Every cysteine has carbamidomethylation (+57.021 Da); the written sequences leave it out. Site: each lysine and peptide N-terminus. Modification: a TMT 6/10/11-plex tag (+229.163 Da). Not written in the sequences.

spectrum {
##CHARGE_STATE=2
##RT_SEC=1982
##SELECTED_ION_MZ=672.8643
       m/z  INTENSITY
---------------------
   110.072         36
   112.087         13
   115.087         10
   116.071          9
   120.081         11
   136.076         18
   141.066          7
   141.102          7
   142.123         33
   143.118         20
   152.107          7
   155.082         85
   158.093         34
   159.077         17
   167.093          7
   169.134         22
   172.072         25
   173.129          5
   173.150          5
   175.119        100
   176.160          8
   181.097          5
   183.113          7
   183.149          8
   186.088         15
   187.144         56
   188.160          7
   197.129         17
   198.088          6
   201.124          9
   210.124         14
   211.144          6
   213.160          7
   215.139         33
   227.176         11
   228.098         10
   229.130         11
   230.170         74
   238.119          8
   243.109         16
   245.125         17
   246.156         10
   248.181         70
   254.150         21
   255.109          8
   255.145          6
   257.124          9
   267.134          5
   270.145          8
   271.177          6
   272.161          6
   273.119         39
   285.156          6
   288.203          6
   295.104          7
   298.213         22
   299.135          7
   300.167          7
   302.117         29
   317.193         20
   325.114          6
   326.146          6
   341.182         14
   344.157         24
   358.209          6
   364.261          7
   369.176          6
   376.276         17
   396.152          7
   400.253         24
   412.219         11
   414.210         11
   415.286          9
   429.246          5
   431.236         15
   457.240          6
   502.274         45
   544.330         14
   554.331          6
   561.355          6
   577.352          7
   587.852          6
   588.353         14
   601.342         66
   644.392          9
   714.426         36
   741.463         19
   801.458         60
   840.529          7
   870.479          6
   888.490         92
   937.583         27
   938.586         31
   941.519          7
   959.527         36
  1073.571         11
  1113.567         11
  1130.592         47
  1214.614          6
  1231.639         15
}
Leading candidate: LFWPDANPR
Chance of being right: 0.85
Close rivals: something else - 0.15
PTMs: only the fixed ones
Chemical formula: C61[13C]4H94N15[15N]O15
Share of listed intensity explained: 22%
Bonds covered: 4 of 8
Neutral mass: 1343.714 Da
Order taken from the database: L1-D5
Matched peaks: 112.09 is imm(R-NH3), 120.08 is imm(F), 158.09 is y1-NH3+, 175.12 is y1+, 229.13 is y4++, 230.17 is intact tag, 255.15 is y2-NH3+, 870.48 is b5-H2O+, 888.49 is b5+, 941.52 is b6-H2O+, 959.53 is b6+, 1073.57 is b7+

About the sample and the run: Derived from Synechococcus elongatus PCC 7942 = FACHB-805. Sample conditions: strain: PCC 7942. Digestion of the proteins employed trypsin. MS instrument: Q Exactive HF.